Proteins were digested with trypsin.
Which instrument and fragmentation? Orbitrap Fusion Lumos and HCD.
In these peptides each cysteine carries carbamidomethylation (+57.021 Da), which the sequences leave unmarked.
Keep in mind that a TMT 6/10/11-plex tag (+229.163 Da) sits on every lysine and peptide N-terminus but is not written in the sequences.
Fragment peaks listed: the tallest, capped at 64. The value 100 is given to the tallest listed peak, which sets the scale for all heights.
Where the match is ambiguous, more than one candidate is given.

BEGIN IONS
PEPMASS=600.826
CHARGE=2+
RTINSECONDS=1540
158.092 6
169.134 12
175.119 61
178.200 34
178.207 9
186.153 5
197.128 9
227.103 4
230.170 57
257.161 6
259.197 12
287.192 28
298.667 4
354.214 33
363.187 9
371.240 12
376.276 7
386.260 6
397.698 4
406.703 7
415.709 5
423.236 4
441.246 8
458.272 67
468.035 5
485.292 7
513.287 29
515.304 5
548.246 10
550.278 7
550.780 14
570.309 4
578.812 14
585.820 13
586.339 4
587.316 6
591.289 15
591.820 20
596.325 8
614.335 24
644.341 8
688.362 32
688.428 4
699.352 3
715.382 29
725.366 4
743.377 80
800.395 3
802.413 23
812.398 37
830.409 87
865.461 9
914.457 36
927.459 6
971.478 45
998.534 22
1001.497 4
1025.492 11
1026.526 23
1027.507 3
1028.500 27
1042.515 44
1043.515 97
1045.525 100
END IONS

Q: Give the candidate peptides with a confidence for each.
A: GPETESPVR (confidence 0.99)

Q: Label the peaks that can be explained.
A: 175.12 (y1) | 371.24 (y3) | 458.27 (y4) | 587.32 (y5) | 688.36 (y6) | 914.46 (y8) | 287.19 (b1) | 513.29 (b3) | 614.34 (b4) | 743.38 (b5) | 830.41 (b6) | 927.46 (b7) | 1026.53 (b8) | 158.09 (y1-NH3) | 257.16 (y2-NH3) | 354.21 (y3-NH3) | 441.25 (y4-NH3) | 596.33 (b4-H2O) | 725.37 (b5-H2O) | 812.40 (b6-H2O) | 259.20 (a1) | 485.29 (a3) | 586.34 (a4) | 715.38 (a5) | 802.41 (a6) | 998.53 (a8) | 591.82 (parent-H2O(2+)) | 169.13 (internal PV-CO) | 197.13 (internal PV) | 227.10 (internal PE) | 230.17 (whole tag)

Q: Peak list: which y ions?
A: y1, y3, y4, y5, y6 and y8.